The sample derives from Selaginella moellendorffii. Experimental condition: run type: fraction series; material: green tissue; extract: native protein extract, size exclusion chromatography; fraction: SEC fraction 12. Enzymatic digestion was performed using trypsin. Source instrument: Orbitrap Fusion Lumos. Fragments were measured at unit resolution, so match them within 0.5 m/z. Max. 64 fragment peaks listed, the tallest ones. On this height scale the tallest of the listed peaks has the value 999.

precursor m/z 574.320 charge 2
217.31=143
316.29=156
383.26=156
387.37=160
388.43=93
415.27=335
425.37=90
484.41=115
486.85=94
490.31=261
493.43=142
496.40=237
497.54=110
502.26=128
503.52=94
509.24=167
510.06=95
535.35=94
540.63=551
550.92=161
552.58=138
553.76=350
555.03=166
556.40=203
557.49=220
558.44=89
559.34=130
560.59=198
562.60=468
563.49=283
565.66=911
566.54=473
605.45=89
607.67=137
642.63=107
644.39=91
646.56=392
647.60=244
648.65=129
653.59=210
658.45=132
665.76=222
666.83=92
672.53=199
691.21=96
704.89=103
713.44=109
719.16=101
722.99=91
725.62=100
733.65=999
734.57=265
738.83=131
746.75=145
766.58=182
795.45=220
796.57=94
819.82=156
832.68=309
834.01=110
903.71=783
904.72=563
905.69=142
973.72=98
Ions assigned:
733.65 → y6
565.66 → p-H2O 2+
903.71 → y8
904.72 → y8 iso1
646.56 → y5
415.27 → b4
832.68 → y7
734.57 → y6 iso1
387.37 → a4
316.29 → b3
217.31 → a2
484.41 → b5-H2O
713.44 → b7
973.72 → b9
Top hit: MLAVSPNLFR
How sure: very high
Mods: none
Formula: C52H86N14O13S
Bond coverage: 6 of 9
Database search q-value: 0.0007
Precursor neutral mass: 1146.625 Da
Stretches of unproven order: M1-L2, P6-N7, L8-F9